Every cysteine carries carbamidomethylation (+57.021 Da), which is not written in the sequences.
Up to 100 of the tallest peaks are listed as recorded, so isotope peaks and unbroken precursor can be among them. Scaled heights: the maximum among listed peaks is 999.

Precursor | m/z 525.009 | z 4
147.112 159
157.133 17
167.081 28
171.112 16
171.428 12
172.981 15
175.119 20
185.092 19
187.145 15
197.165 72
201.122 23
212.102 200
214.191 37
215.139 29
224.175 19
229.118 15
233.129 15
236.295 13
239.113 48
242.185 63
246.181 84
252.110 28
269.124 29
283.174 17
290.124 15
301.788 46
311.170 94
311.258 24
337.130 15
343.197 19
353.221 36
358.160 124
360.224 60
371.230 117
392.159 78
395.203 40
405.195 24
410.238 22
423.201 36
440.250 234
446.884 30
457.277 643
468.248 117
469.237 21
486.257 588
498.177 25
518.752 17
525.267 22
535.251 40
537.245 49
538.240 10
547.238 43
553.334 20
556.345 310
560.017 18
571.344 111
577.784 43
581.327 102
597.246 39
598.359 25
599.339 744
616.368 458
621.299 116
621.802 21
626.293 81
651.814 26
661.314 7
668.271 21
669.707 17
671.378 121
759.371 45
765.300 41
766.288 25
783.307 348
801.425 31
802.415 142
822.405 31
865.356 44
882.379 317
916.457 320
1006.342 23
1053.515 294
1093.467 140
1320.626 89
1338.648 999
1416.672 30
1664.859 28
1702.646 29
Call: KLEDLCPSTHNMDVPNVK
Reliability: 99%
Modifications: only the fixed ones
Chemical formula: C88H145N25O30S2
Explained intensity: 72%
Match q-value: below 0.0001
Protein match: Eukaryotic translation initiation factor 5A (SMACR_01714, A0A8S9A1U8)
Peak labels:
1338.648 → y12
599.339 → b5
457.277 → y4
486.257 → b4
916.457 → y8
556.345 → y5
1053.515 → y9
440.250 → y4-NH3
212.102 → internal-PN
147.112 → y1
802.415 → y7
358.160 → internal-LED
671.378 → y6
468.248 → b4-H2O
371.230 → b3
621.299 → y11++
571.344 → a5
581.327 → b5-H2O
311.170 → internal-VPN
1320.626 → y12-H2O
246.181 → y2
242.185 → b2
360.224 → y3
537.245 → internal-PSTHN
239.113 → internal-TH
759.371 → b6
577.784 → y10++
214.191 → a2
353.221 → b3-H2O
423.201 → internal-PSTH
446.884 → y12+++
252.110 → internal-HN
167.081 → internal-PS-H2O
498.177 → internal-HNMD
201.122 → internal-DL-CO
410.238 → internal-VPNV
621.802 → y11++ M+1
343.197 → y3-NH3
224.175 → b2-H2O
185.092 → internal-PS
518.752 → y9-NH3++
229.118 → internal-DL
661.314 → y12-NH3++

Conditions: Sample source (organism): Sordaria macrospora. Experimental condition: strain: R19027 (wild type); genotype: wild type; genome: PRJNA391581; material: mycelium; time: 7 days; medium: BMM liquid medium; method: trypsin digestion, pH 8. Digestion: trypsin.